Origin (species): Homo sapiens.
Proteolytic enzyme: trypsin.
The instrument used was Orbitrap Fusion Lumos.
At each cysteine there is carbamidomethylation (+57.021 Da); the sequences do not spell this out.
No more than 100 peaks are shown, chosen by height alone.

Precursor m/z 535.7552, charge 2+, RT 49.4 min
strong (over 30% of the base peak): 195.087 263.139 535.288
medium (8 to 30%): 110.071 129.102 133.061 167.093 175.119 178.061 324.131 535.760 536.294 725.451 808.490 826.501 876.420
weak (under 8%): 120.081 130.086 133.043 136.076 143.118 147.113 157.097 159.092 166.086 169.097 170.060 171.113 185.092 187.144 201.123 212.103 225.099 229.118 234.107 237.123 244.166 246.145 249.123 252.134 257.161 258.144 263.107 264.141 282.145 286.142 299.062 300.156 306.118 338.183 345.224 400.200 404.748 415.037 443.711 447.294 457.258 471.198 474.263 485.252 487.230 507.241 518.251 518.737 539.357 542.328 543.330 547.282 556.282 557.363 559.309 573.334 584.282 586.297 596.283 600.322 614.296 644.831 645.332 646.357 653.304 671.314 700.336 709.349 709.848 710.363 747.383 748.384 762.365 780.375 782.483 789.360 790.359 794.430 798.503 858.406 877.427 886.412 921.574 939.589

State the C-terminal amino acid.
That is phenylalanine (F).

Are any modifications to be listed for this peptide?
No, none.

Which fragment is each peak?
y1+ (166.086), y2+ (263.139), y3+ (400.200), y4+ (487.230), y6+ (747.383), y7+ (876.420), y8++ (507.241), b2+ (195.087), b3+ (324.131), b4+ (471.198), b5+ (584.282), b6+ (671.314), b3-H2O+ (306.118), b6-H2O+ (653.304), b7-H2O+ (790.359), a2+ (167.093), p++ (535.760), int(LSH) (338.183), int(FLSH) (485.252), immonium H (110.071), immonium F (120.081), y2+ isotope (264.141), y6+ isotope (748.384), y7+ isotope (877.427)

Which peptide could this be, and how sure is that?
GHEFLSHPF
Match probability: 99%

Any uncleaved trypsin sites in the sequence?
Count: 0.

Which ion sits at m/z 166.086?
m/z 166.086, ion y1+, the last residue (F), charge 1+.